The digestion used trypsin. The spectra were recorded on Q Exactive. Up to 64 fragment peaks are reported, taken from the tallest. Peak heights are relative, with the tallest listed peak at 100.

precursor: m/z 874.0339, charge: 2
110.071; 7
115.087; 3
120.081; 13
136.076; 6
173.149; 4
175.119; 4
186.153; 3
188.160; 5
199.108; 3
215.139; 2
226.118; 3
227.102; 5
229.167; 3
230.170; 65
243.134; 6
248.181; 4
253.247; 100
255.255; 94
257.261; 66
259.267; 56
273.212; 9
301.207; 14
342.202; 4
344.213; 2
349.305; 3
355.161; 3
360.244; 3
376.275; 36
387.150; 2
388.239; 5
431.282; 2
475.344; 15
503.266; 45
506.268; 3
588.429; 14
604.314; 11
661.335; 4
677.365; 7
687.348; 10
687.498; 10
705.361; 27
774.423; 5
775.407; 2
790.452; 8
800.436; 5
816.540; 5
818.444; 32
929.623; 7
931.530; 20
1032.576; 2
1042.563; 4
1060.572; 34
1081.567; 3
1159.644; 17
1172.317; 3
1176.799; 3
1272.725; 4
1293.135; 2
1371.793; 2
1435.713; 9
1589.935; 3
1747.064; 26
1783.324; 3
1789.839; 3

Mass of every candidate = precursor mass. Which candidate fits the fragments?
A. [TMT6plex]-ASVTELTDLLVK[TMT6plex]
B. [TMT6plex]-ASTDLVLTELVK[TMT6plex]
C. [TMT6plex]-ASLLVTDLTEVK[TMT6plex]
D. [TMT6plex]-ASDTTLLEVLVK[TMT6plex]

Option D: [TMT6plex]-ASDTTLLEVLVK[TMT6plex]. b and y ions matched: 10 for A, 9 for B, 6 for C and 17 for D.

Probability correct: 99%
Annotated peaks:
* 230.17 = tag ion
* 273.21 = a1+
* 301.21 = b1+
* 342.20 = internal-LEV
* 360.24 = a2+
* 376.28 = y1+
* 388.24 = b2+
* 475.34 = y2+
* 503.27 = b3+
* 588.43 = y3+
* 604.31 = b4+
* 677.37 = a5+
* 687.35 = b5-H2O+
* 687.50 = y4+
* 705.36 = b5+
* 790.45 = a6+
* 800.44 = b6-H2O+
* 816.54 = y5+
* 818.44 = b6+
* 929.62 = y6+
* 931.53 = b7+
* 1032.58 = a8+
* 1042.56 = b8-H2O+
* 1060.57 = b8+
* 1159.64 = b9+
* 1272.73 = b10+
* 1371.79 = b11+
* 1747.06 = prec+